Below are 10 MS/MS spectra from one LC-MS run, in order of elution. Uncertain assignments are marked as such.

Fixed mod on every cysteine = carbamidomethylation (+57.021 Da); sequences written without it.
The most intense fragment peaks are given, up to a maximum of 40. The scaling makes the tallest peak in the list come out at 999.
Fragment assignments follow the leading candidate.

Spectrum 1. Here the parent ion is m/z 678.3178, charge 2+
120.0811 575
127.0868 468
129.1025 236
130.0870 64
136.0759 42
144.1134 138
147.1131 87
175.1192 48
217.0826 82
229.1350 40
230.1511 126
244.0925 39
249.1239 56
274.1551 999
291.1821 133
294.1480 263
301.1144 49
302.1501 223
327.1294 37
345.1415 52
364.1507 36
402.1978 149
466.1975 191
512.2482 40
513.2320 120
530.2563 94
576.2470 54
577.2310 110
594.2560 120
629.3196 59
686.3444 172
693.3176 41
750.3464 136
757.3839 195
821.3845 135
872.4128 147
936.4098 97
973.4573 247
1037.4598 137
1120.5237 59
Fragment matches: 147.1131 = y1; 294.1480 = y2; 466.1975 = y4; 594.2560 = y5; 750.3464 = y7; 821.3845 = y8; 936.4098 = y9; 1037.4598 = y10; 129.1025 = y1-18; 130.0870 = y1-17; 230.1511 = y2-64; 402.1978 = y4-64; 530.2563 = y5-64; 576.2470 = y5-18; 577.2310 = y5-17; 686.3444 = y7-64; 757.3839 = y8-64; 872.4128 = y9-64; 973.4573 = y10-64; 1120.5237 = y11-64; 302.1501 = b2-17; 144.1134 = a1; 291.1821 = a2; 217.0826 = internal-TD; 244.0925 = internal-DAG; 249.1239 = internal-FT; 301.1144 = internal-QGD; 345.1415 = internal-TDAG; 364.1507 = internal-FTD; 120.0811 = imm(F)
Candidate: K[+43.0058]FTDAGVQGDM[+15.9949]K
P(correct): 0.90
Next best: none
Calculated mass: 1354.6187 Da | Taxon: Phaeodactylum tricornutum

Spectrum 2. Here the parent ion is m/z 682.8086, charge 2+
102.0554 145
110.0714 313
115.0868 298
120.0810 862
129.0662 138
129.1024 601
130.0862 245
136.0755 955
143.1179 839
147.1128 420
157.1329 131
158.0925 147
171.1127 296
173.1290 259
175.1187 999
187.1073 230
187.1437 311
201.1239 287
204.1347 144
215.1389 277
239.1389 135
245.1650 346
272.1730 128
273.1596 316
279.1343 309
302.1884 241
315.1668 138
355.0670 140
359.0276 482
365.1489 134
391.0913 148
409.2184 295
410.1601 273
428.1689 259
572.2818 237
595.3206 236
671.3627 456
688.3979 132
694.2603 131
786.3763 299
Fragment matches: 175.1187 = y1; 409.2184 = y3; 572.2818 = y4; 786.3763 = y6; 171.1127 = b2; 694.2603 = b7; 158.0925 = y1-17; 143.1179 = a2; 120.0810 = imm(F); 136.0755 = imm(Y)
Candidate: AVGDDVDVYSFR and a sodium ion in place of a proton (+21.982 Da), position not fixed by the fragments
P(correct): 0.90
Next best: none
Taxon: Phaeodactylum tricornutum

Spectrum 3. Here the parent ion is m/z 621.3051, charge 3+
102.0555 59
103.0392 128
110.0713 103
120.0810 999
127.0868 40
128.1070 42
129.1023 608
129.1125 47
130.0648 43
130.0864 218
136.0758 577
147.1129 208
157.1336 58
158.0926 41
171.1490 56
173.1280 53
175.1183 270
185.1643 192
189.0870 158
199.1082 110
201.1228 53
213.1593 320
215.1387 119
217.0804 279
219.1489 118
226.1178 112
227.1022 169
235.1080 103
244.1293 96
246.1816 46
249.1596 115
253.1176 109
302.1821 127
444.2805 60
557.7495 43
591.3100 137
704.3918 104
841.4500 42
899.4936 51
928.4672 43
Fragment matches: 175.1183 = y1; 591.3100 = y5; 704.3918 = y6; 841.4500 = y7; 217.0804 = b2; 158.0926 = y1-17; 244.1293 = y4-17^2; 189.0870 = a2; 102.0555 = imm(E); 110.0713 = imm(H); 120.0810 = imm(F); 129.1125 = imm(R)
Candidate: SEIPEFTESHISISER via the M+1 peak
P(correct): 0.90
Next best: none
Calculated mass: 1859.8901 Da | Taxon: Phaeodactylum tricornutum

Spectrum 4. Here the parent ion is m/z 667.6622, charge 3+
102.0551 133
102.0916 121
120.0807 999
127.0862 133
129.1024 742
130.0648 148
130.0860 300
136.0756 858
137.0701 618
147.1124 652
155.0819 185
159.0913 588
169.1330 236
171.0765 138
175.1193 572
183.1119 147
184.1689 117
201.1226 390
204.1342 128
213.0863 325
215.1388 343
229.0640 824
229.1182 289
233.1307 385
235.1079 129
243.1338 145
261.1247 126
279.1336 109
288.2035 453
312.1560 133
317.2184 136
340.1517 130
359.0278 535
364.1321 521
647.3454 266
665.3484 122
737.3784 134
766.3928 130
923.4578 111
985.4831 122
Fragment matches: 147.1124 = y1; 665.3484 = y7; 766.3928 = y8; 229.1182 = b2; 129.1024 = y1-18; 130.0860 = y1-17; 647.3454 = y7-18; 340.1517 = b3-18; 102.0551 = a1; 201.1226 = a2; 136.0756 = imm(Y); 159.0913 = imm(W)
Candidate: EVEVVSSWGPYTTTSGTAK via the M+2 peak
P(correct): 0.60
Next best: none

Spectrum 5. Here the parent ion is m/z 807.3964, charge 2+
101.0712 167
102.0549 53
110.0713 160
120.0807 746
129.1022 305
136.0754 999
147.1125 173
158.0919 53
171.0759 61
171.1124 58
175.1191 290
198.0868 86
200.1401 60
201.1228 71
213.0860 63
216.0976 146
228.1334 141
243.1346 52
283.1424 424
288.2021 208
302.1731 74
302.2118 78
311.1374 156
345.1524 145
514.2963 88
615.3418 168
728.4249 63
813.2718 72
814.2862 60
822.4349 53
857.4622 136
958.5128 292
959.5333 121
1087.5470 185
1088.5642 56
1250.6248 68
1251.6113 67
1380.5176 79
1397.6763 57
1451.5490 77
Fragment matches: 175.1191 = y1; 288.2021 = y2; 514.2963 = y4; 615.3418 = y5; 728.4249 = y6; 857.4622 = y7; 958.5128 = y8; 1087.5470 = y9; 1250.6248 = y10; 1397.6763 = y11; 216.0976 = b2; 158.0919 = y1-17; 198.0868 = b2-18; 345.1524 = b3-18; 101.0712 = a1; 243.1346 = internal-EI; 283.1424 = internal-FY-28; 311.1374 = internal-FY; 102.0549 = imm(E); 120.0807 = imm(F); 136.0754 = imm(Y)
Candidate: QSFYETEITPEIR via the M+1 peak
P(correct): 0.99
Next best: none
Calculated mass: 1611.7781 Da | Taxon: Phaeodactylum tricornutum

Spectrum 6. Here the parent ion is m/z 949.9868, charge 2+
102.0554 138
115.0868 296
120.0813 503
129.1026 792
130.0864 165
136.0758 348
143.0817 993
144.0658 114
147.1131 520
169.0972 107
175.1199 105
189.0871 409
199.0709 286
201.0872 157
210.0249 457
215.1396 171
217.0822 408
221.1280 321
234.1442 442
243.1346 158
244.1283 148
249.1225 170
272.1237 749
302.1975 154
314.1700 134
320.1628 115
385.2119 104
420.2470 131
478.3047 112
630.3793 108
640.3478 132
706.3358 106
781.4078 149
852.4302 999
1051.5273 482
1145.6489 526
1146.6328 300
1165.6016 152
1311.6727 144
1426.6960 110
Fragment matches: 147.1131 = y1; 781.4078 = y6; 852.4302 = y7; 1051.5273 = y9; 1311.6727 = y11; 1426.6960 = y12; 143.0817 = b2; 272.1237 = b3; 385.2119 = b4; 129.1026 = y1-18; 130.0864 = y1-17; 1146.6328 = y10-18; 115.0868 = a2; 244.1283 = a3; 201.0872 = internal-AE; 215.1396 = internal-EL-28; 243.1346 = internal-EL; 314.1700 = internal-AEL; 102.0554 = imm(E); 120.0813 = imm(F); 136.0758 = imm(Y)
Candidate: AAELSDFLAQAYEDKVK via the M+1 peak
P(correct): 0.99
Next best: none
Calculated mass: 1896.9469 Da

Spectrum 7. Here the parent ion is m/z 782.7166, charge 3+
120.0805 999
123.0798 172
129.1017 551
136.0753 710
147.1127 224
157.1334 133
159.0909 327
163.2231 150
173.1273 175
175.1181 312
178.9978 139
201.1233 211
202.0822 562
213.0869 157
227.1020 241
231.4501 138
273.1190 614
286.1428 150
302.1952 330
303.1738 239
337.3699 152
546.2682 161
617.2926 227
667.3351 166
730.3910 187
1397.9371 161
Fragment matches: 175.1181 = y1; 303.1738 = y3; 546.2682 = y6; 617.2926 = y7; 730.3910 = y8; 202.0822 = b2; 273.1190 = b3; 227.1020 = internal-PE; 136.0753 = imm(Y); 159.0909 = imm(W)
Candidate: NSAIPEAAPEVDYWALAAGDGAR via the M+2 peak
P(correct): 0.90
Next best: none
Calculated mass: 2343.1131 Da | Taxon: Phaeodactylum tricornutum

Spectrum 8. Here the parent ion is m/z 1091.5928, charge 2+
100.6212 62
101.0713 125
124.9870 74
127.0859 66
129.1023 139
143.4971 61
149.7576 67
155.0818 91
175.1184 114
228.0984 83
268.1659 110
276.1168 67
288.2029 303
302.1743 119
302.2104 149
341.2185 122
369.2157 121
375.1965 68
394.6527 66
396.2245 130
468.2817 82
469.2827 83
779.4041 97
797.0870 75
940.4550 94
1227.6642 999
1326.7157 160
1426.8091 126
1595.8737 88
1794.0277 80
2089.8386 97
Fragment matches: 175.1184 = y1; 288.2029 = y2; 1227.6642 = y11; 1326.7157 = y12; 1595.8737 = y15; 1794.0277 = y17; 276.1168 = internal-STS; 369.2157 = internal-PTGI; 468.2817 = internal-PTGIV; 101.0713 = imm(Q)
Candidate: SAQTPTGIVVPPISTSIEDLR via the M+1 peak
P(correct): 0.90
Next best: none
Calculated mass: 2180.1689 Da | Taxon: Phaeodactylum tricornutum

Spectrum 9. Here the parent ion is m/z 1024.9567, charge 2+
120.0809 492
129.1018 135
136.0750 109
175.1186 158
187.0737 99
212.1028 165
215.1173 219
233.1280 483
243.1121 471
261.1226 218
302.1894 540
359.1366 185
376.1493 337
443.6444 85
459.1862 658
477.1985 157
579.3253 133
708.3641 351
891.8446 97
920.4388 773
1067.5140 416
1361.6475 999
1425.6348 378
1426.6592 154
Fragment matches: 175.1186 = y1; 579.3253 = y4; 708.3641 = y5; 920.4388 = y7; 1067.5140 = y8; 1425.6348 = y11; 261.1226 = b2; 376.1493 = b3; 477.1985 = b4; 1361.6475 = y11-64; 243.1121 = b2-18; 459.1862 = b4-18; 233.1280 = a2; 212.1028 = internal-PN; 359.1366 = internal-PNM[+15.9949]; 120.0809 = imm(F); 136.0750 = imm(Y)
Candidate: [+42.0106]-AFDTFPNM[+15.9949]FPDEQYLR
P(correct): 0.85
Next best: none
Calculated mass: 2047.8986 Da | Taxon: Phaeodactylum tricornutum

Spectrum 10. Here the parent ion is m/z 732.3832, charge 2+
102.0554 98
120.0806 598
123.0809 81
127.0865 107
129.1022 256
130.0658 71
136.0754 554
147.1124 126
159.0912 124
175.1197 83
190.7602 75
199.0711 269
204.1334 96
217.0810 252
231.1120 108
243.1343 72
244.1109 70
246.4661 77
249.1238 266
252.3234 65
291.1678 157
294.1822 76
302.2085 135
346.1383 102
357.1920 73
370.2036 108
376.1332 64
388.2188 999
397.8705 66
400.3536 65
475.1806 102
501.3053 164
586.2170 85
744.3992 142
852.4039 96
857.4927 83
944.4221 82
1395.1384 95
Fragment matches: 147.1124 = y1; 204.1334 = y2; 291.1678 = y3; 388.2188 = y4; 501.3053 = y5; 744.3992 = y7; 857.4927 = y8; 129.1022 = y1-18; 370.2036 = y4-18; 346.1383 = b3-18; 475.1806 = b4-18; 102.0554 = a1; 249.1238 = a2; 199.0711 = internal-SE-18; 217.0810 = internal-SE; 243.1343 = internal-EI; 357.1920 = internal-IGW; 120.0806 = imm(F); 159.0912 = imm(W)
Candidate: EFSEIIGWLPSGK via the M+1 peak
P(correct): 0.90
Next best: ESFEIIGWLPSGK via the M+1 peak [0.05]
The peaks leave doubt about the order of one residue pair.
Calculated mass: 1461.7504 Da | Taxon: Phaeodactylum tricornutum

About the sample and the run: Species sampled: Phaeodactylum tricornutum. Experimental condition: strain: Pt1 CCMP2561; material: cells; time: 7 days. Digested with trypsin. Acquisition details: instrument Q Exactive HF, fragmentation HCD.